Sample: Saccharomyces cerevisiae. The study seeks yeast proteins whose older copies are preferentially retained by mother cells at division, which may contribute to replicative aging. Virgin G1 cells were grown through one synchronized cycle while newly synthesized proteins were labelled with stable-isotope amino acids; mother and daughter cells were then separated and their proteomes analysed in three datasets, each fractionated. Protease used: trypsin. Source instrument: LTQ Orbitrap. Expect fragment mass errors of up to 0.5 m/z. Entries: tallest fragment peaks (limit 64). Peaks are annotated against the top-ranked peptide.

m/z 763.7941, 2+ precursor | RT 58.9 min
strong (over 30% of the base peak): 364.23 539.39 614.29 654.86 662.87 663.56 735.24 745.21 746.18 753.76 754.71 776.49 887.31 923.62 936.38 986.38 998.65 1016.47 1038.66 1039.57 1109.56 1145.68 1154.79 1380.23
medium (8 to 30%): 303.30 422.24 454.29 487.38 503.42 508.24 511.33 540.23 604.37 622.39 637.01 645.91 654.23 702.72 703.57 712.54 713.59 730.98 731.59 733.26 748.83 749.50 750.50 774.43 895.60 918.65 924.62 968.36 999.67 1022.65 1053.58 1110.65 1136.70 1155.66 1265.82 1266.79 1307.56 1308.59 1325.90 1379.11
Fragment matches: y3 454.29; y4 614.29; y5 774.43; y6 887.31; y7 1016.47; y8 1145.68; y9++ 654.86; b4 511.33; b3-H2O 364.23; b5-H2O 622.39
Sequence: MSYEEIC(cam)C(cam)C(cam)FK (0.99)
PTMs: carbamidomethylation on C7, carbamidomethylation on C8 and carbamidomethylation on C9 | Chemical formula: C63H95N15O21S4 | Calculated monoisotopic mass: 1525.5710 Da | Precursor mass error: +1.7 ppm | Share of listed intensity explained: 21% | Bond coverage: 7 of 10 | Order not fixed by the main ion series: M1-S2, C9-K11